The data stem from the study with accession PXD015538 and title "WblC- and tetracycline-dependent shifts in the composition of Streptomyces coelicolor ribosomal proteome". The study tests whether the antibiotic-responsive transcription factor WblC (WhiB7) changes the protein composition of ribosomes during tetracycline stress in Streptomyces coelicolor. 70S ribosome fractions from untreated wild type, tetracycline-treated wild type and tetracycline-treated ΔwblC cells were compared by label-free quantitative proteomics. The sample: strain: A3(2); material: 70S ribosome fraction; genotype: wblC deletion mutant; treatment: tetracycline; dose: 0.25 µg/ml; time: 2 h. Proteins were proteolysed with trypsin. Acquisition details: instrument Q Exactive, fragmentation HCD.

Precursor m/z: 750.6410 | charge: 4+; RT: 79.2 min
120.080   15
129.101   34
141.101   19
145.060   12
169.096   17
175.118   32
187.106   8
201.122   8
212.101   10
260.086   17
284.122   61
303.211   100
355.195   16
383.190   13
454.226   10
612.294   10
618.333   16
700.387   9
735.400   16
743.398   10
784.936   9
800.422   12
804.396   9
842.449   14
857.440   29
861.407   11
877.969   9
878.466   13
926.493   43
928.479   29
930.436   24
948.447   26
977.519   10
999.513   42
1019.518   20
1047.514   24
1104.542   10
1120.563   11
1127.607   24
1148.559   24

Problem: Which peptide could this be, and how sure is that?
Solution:
#1 SGDAGRLFGSVTPADVASAIKAAGGPEVDKR 99%

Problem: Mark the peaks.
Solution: 120.080 immonium F; 141.101 PA-CO internal; 145.060 b2; 169.096 PA internal; 175.118 y1; 187.106 SV internal; 201.122 VT internal; 212.101 GGP internal; 260.086 b3; 284.122 PAD internal; 303.211 y2; 383.190 PADV internal; 454.226 PADVA internal; 735.400 y15++; 743.398 y6; 784.936 y16++; 800.422 y7; 804.396 b8; 842.449 y17++; 857.440 y8; 861.407 b9; 877.969 y18++; 878.466 y18++ 13C; 926.493 y19++; 928.479 y9; 930.436 b10-H2O; 948.447 b10; 999.513 y10; 1019.518 a11; 1047.514 b11; 1120.563 b25-NH3++; 1127.607 y11; 1148.559 b12

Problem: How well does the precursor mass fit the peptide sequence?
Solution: The computed m/z is 750.6441; the error is therefore -4.1 ppm.

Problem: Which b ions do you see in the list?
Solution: b2, b3, b8, b9, b10, b11 and b12.

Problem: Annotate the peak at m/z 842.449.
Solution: The ion y17++ accounts for m/z 842.449: the last 17 residues (DVASAIKAAGGPEVDKR), charge 2+.